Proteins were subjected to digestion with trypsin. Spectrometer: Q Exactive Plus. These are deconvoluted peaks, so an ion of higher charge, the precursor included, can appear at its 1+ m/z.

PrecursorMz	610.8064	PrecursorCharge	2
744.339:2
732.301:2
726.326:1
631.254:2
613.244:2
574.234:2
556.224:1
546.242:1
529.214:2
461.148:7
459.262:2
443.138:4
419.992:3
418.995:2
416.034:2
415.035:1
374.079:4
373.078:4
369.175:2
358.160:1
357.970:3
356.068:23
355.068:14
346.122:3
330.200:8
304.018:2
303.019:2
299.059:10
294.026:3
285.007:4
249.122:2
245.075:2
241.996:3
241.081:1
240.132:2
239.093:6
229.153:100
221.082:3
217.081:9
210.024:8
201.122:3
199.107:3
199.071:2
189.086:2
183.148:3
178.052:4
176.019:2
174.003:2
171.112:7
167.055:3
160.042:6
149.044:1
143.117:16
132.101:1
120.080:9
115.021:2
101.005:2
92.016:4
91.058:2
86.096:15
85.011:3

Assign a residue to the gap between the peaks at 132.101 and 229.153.
The gap is 97.052, which matches proline (P), residue mass 97.053.

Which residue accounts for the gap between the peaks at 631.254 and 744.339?
Observed difference: 113.085. Matching residue: leucine or isoleucine (L/I). Residue mass: 113.084.

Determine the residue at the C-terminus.
The residue is leucine or isoleucine (L/I).

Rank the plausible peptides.
GLSEEDIFTPL
Match confidence: 99%

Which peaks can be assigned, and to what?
[(86.096, "immonium L/I"), (120.080, "immonium F"), (132.101, "y1"), (143.117, "a2"), (171.112, "b2"), (189.086, "int. SE-CO"), (199.071, "int. SE-H2O"), (199.107, "int. TP"), (201.122, "int. LS"), (217.081, "int. SE"), (229.153, "y2"), (240.132, "b3-H2O"), (245.075, "int. ED"), (249.122, "int. FT"), (330.200, "y3"), (346.122, "int. SEE"), (358.160, "int. EDI"), (369.175, "b4-H2O"), (459.262, "y4-H2O"), (461.148, "int. SEED"), (613.244, "b6-H2O"), (631.254, "b6"), (726.326, "b7-H2O"), (744.339, "b7")]